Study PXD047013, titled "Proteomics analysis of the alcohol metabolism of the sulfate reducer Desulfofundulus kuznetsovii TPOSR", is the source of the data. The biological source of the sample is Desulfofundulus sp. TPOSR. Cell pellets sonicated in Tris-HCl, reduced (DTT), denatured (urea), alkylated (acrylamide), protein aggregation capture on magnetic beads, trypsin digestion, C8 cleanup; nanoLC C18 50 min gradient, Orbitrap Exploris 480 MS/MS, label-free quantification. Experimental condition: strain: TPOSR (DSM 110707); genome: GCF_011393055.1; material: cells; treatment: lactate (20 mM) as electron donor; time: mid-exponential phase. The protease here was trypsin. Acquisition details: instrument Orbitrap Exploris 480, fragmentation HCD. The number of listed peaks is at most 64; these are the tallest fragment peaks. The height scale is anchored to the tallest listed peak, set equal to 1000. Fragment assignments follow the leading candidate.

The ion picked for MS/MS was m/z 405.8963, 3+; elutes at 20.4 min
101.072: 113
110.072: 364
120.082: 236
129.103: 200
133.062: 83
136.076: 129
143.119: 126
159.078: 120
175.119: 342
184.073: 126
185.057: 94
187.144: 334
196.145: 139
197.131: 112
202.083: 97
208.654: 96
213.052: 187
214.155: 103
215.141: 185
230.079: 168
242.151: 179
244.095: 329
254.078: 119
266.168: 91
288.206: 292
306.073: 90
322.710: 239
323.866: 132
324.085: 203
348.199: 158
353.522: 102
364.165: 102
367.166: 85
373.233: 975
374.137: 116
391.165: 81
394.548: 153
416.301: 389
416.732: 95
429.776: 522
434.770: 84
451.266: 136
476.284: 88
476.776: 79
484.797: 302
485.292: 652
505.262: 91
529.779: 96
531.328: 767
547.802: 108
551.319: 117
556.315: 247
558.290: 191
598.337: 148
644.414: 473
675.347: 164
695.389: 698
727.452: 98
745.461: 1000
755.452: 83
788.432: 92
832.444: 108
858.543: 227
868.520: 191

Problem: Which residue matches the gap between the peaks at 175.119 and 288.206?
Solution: The spacing of 113.087 matches leucine or isoleucine (L/I), whose residue mass is 113.084.

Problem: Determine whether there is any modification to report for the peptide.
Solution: None.

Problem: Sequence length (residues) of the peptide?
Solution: Peptide length = 10 residues.

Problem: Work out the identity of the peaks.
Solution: y1 at 175.119, y2 at 288.206, y3 at 416.301, y3++ at 208.654, y4 at 531.328, y4++ at 266.168, y5 at 644.414, y5++ at 322.710, y6 at 745.461, y6++ at 373.233, y7 at 858.543, y7++ at 429.776, y9++ at 551.319, b2 at 230.079, y6-H2O at 727.452, y8-H2O++ at 484.797, y8-NH3++ at 485.292, b2-NH3 at 213.052, a2 at 202.083, int IT-CO at 187.144, int IT-H2O at 197.131, int QI-CO at 214.155, int IT at 215.141, int QI at 242.151, int DQ at 244.095, Q immonium at 101.072

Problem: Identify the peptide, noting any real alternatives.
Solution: NDQITLDKIR (confidence 99%)

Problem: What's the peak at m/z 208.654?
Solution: The peak at m/z 208.654 is y3++: the last 3 residues (KIR), charge 2+.

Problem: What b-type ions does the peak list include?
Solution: b2.

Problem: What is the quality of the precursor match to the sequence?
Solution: The theoretical value, m/z 405.8946, yields a relative error of +4.2 ppm.